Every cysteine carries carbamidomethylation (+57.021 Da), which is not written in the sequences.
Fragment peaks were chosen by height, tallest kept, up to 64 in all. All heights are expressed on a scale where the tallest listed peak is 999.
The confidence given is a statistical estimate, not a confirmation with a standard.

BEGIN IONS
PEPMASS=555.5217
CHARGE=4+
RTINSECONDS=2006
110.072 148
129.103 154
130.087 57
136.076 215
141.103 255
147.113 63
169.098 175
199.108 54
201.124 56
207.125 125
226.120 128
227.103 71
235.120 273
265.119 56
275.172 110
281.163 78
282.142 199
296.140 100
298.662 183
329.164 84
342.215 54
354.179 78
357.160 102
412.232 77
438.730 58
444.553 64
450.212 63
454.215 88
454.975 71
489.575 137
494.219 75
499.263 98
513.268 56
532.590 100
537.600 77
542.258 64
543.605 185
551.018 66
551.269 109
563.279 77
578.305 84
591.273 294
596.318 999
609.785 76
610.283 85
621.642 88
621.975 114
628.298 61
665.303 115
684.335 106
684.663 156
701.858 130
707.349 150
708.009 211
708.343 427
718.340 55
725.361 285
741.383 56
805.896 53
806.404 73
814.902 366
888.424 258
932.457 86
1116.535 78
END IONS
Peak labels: 110.072 is imm(H) | 129.103 is y1-H2O | 130.087 is y1-NH3 | 136.076 is imm(Y) | 141.103 is a2 | 147.113 is y1 | 169.098 is b2 | 199.108 is internal-PE-CO | 201.124 is y2-NH3 | 207.125 is internal-PH-CO | 226.120 is b3 | 227.103 is internal-PE | 235.120 is internal-PH | 275.172 is y3 | 296.140 is b6²⁺ | 298.662 is y6²⁺ | 329.164 is a4 | 354.179 is y7-H2O²⁺ | 357.160 is b4 | 412.232 is y4 | 444.553 is b13³⁺ | 450.212 is internal-PSHGA | 454.215 is b5 | 499.263 is y5 | 513.268 is internal-PETGK | 543.605 is y15³⁺ | 551.018 is parent-H2O⁴⁺ | 551.269 is parent-NH3⁴⁺ | 563.279 is a6 | 578.305 is y6-H2O | 591.273 is b6 | 596.318 is y6 | 609.785 is b12²⁺ | 610.283 is b12²⁺ M+1 | 621.642 is y17³⁺ | 621.975 is y17³⁺ M+1 | 628.298 is internal-PETGKD | 684.335 is y19³⁺ | 684.663 is y19³⁺ M+1 | 701.858 is y13²⁺ | 707.349 is y7-H2O | 708.009 is y20³⁺ | 708.343 is y20³⁺ M+1 | 725.361 is y7 | 805.896 is y15-H2O²⁺ | 806.404 is y15-H2O²⁺ M+1 | 814.902 is y15²⁺ | 888.424 is y8 | 1116.535 is y10
Call: PAGMPHPETGKDLYEPSHGAK
Chance of being right: 0.99
PTMs: none
Molecular formula: C97H147N27O31S
Calculated mass: 2218.0477 Da
Backbone bonds with an ion: 16 of 20
From protein: Bifunctional 3'-phosphoadenosine 5'-phosphosulfate synthase 1 (PAPSS1, O43252)
Precursor neutral mass: 2218.058 Da

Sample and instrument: The origin of the sample is Homo sapiens. Fragmentation = HCD.